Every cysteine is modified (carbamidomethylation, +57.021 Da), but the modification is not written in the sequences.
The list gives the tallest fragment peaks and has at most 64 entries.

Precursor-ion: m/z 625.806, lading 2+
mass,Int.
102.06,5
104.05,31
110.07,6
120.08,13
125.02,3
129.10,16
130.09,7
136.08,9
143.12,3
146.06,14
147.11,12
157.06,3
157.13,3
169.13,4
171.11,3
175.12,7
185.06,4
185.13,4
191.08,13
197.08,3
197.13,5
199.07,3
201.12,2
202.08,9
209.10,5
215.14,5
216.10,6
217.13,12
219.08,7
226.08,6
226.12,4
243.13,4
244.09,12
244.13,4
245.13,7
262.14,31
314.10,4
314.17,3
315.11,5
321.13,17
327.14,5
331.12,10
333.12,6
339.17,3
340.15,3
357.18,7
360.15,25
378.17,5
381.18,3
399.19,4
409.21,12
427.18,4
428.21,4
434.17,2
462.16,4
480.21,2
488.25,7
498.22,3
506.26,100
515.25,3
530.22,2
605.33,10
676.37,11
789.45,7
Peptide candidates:
* MSNELAVPFDK [99%]
Modifications: none | Formula: C55H87N13O18S | Calculated mass: 1249.6013 Da | Explained intensity: 75% | Measured neutral mass: 1249.597 Da | Order not shown by the fragments: M1-S2
Fragment ions:
ion	m/z
immonium E	102.06
immonium M	104.05
immonium F	120.08
y1-18	129.10
y1-17	130.09
internal AV-28	143.12
y1	147.11
internal LA-28	157.13
internal VP-28	169.13
internal AV	171.11
internal LA	185.13
a2	191.08
internal VP	197.13
internal SN	202.08
internal EL-28	215.14
internal NE-28	216.10
b2	219.08
internal NE-18	226.08
internal EL	243.13
internal NE	244.09
y2-18	244.13
y2	262.14
internal ELA	314.17
b3-18	315.11
internal SNE	331.12
b3	333.12
internal NEL-18	339.17
internal NEL	357.18
internal PFD	360.15
y3	409.21
internal NELA	428.21
a4	434.17
b4	462.16
y4-18	488.25
y4	506.26
y5	605.33
y6	676.37
y7	789.45

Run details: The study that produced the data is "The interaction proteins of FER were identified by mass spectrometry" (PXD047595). The sample derives from Arabidopsis thaliana. The sample: genotype: FER-GFP transgenic; treatment: FER-GFP pull-down. The protease used was trypsin. MS2 spectra: HCD, acquired on Q Exactive Plus.